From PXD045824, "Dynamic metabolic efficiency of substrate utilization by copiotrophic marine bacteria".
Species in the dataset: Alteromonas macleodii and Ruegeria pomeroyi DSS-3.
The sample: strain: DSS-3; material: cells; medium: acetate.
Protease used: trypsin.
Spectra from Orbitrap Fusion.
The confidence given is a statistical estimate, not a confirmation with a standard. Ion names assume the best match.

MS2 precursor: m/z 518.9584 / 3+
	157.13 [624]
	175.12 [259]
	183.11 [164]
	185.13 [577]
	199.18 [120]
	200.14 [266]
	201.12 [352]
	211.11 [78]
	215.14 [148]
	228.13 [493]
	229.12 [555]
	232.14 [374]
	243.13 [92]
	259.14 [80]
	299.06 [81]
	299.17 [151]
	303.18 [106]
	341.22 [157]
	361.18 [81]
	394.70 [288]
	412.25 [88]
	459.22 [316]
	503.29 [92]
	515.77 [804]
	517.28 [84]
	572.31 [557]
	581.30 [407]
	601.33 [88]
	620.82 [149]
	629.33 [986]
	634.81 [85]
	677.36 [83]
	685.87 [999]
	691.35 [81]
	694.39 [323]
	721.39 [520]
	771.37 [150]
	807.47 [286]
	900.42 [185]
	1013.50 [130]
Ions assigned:
- 175.12: y1 +R
- 232.14: y2 +G
- 361.18: y3 +E
- 517.28: y4 +R
- 259.14: y4++
- 394.70: y7++ +AAE
- 459.22: y8++ +E
- 515.77: y9++ +I
- 572.31: y10++ +I
- 629.33: y11++ +N
- 685.87: y12++ +L
- 721.39: y13++ +A
- 185.13: b2 +LA
- 412.25: b4 +LN
- 771.37: y7-NH3
- 900.42: y8-NH3
- 1013.50: y9-NH3
- 620.82: y11-NH3++
- 677.36: y12-NH3++
- 157.13: a2
- 200.14: int LN-CO
- 215.14: int IE-CO
- 228.13: int LN
- 243.13: int IE
- 299.17: int ALN
- 341.22: int LNI
Peptide: LALNIIEAAEREGR (0.99)
PTMs: none
Formula: C66H115N21O22
Precursor error: +0.5 ppm
Matched intensity: 75%
Bonds covered: 11 of 13
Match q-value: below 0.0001
Protein match: Cysteine synthase B (cysK, Q5LR83)
Species: Ruegeria pomeroyi
Order not fixed by the main ion series: A8-E10